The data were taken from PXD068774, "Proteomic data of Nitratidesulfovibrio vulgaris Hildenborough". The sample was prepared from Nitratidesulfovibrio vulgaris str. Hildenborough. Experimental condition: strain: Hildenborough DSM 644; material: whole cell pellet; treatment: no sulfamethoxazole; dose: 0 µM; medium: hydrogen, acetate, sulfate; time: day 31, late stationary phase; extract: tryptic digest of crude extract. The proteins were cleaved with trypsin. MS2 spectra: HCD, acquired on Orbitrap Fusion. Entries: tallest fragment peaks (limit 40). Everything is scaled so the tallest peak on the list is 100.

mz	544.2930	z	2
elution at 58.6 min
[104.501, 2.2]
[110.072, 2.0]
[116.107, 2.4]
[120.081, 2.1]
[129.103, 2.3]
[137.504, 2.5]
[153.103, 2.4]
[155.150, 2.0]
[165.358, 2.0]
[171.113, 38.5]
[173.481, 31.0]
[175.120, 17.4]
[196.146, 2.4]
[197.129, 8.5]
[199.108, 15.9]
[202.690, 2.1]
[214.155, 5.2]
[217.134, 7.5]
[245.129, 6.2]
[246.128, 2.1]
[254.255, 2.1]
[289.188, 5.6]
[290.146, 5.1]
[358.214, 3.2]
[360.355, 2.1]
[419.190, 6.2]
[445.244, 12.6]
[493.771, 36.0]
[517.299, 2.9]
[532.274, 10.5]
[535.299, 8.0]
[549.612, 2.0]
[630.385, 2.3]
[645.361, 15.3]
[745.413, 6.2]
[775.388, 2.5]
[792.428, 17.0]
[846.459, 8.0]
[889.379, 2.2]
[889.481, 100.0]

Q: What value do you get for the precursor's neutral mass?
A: 1086.571 Da, from (m/z − 1.00728) × 2.

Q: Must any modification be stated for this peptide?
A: No, none.

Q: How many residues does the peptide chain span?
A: Residue count: 9.

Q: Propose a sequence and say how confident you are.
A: TPPFLIEDR (99%)

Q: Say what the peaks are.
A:
| m/z | ion |
|---|---|
| 120.081 | imm F |
| 171.113 | a2 |
| 175.120 | y1 |
| 199.108 | b2 |
| 217.134 | internal PF-28 |
| 245.129 | internal PF |
| 290.146 | y2 |
| 358.214 | internal PFL |
| 419.190 | y3 |
| 445.244 | y7(2+) |
| 493.771 | y8(2+) |
| 532.274 | y4 |
| 645.361 | y5 |
| 792.428 | y6 |
| 889.481 | y7 |
Probable co-eluting peptide: QITDLLDAAK [z=2] - y3 289.188, y5 517.299, y6 630.385, y7 745.413, y8 846.459